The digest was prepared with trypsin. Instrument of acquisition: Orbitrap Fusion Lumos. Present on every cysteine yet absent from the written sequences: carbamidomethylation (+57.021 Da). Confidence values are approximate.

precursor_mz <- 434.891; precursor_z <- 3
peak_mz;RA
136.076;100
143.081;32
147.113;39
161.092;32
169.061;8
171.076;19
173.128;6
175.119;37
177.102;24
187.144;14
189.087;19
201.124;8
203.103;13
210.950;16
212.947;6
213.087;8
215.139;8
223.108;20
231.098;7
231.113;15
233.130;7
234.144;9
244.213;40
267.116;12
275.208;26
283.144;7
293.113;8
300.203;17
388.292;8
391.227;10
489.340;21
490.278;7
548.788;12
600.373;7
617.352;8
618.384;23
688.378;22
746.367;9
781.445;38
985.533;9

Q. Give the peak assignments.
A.
136.076 → immonium Y
147.113 → y1
161.092 → a2
171.076 → b2-H2O
187.144 → internal TI-CO
189.087 → b2
203.103 → internal TE-CO
213.087 → internal TE-H2O
215.139 → internal TI
231.098 → internal TE
275.208 → y2
293.113 → internal YE
388.292 → y3
391.227 → y6++
489.340 → y4
548.788 → y9-H2O++
600.373 → y5-H2O
618.384 → y5
781.445 → y6
985.533 → y8

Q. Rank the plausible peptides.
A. STEGFYETIKK
Estimated probability: 99%

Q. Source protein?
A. RhoGAP domain containing protein (EHI_182930, C4LV70), residues 168 to 178.

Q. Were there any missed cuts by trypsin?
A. The number of missed sites is 1: after K10.

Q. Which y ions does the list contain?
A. y1, y2, y3, y4, y5, y6 and y8.

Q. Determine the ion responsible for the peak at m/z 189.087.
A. The peak at m/z 189.087 is assigned to b2, which represents the first 2 residues (ST), charge 1+.